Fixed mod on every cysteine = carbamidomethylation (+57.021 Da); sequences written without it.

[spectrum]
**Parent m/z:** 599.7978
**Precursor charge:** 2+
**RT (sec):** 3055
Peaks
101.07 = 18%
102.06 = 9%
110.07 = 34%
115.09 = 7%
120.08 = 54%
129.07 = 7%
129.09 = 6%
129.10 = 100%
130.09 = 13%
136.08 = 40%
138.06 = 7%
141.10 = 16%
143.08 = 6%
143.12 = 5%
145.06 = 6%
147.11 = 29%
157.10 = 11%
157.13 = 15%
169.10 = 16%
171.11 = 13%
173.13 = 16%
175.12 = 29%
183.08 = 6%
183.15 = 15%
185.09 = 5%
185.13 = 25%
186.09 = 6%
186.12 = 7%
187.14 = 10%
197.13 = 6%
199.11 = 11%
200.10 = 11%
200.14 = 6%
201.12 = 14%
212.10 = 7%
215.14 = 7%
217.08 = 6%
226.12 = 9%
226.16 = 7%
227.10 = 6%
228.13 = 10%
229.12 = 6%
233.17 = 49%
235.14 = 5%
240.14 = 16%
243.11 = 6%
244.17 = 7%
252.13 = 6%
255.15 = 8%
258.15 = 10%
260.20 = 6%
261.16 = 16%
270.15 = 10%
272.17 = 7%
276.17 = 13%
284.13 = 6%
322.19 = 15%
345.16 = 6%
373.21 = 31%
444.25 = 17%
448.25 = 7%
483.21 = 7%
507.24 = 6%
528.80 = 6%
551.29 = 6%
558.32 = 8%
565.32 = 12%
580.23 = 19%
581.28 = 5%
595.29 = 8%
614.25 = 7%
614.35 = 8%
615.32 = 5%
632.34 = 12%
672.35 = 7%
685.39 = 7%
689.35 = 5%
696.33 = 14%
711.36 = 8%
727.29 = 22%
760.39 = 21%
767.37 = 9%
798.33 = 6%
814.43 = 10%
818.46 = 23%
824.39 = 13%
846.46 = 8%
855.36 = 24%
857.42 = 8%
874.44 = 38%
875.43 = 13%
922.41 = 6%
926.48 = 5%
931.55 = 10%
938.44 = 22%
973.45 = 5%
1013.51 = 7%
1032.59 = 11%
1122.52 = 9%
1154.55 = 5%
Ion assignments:
F immonium	120.08
y1	175.12
a2	233.17
b2	261.16
y2	276.17
y4	448.25
y5	595.29
y6-CH4SO	632.34
y6	696.33
y8-CH4SO	760.39
y7	767.37
y8	824.39
y9-CH4SO	874.44
y9	938.44
Candidates:
#1 LFNGATM(+15.99)ATTR | 99%
Formula: C50H83N15O17S | Monoisotopic mass: 1197.5812 Da | Intensity explained: 23% | Bond coverage: 8 of 10 | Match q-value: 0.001 | Measured neutral mass: 1197.581 Da | Residues whose order the peaks leave open: L1-F2, A8-T9

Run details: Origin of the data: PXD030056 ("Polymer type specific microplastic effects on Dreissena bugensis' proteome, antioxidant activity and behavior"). organism=Dreissena rostriformis bugensis. Sample details: material: digestive gland. Proteolysis was carried out with trypsin. Instrument of acquisition: Q Exactive HF-X.